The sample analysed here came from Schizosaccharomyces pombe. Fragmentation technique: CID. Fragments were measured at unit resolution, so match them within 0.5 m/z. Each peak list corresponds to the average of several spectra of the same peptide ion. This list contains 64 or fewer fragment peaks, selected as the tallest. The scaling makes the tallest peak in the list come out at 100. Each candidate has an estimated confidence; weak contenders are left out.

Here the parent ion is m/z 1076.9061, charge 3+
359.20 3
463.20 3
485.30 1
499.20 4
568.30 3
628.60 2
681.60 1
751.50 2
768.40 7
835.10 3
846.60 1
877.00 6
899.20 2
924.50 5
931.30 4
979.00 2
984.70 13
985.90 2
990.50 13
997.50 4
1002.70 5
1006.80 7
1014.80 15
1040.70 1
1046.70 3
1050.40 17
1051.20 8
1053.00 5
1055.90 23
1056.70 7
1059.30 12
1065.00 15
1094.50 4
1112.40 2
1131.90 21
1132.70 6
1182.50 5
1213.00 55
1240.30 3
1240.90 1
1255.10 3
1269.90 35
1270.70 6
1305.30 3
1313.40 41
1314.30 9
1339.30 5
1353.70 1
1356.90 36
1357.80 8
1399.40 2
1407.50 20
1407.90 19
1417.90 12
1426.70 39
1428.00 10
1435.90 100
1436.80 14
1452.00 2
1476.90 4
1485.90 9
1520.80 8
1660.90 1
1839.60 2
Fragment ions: y27^2 = 1435.90; y22^2 = 1213.00; y24^2 = 1313.40; y27-H2O^2 = 1426.70; y25^2 = 1356.90; y23^2 = 1269.90; y21^2 = 1131.90; y26^2 = 1407.50; y20^2 = 1050.40; y28-H2O^3 = 984.70; y28^3 = 990.50; y29^2 = 1520.80; y19^2 = 1006.80; y9 = 924.50; b6-H2O = 499.20; y19-H2O^2 = 997.50; b4 = 359.20; y4 = 485.30; y13 = 1353.70
Call: STAVGTSSIYYSFLLATLLSTKPSALAISEH
Probability: 0.99
Order not shown by the fragments: S1-T2, F13-L18, L19-K22, P23-A27, I28-H31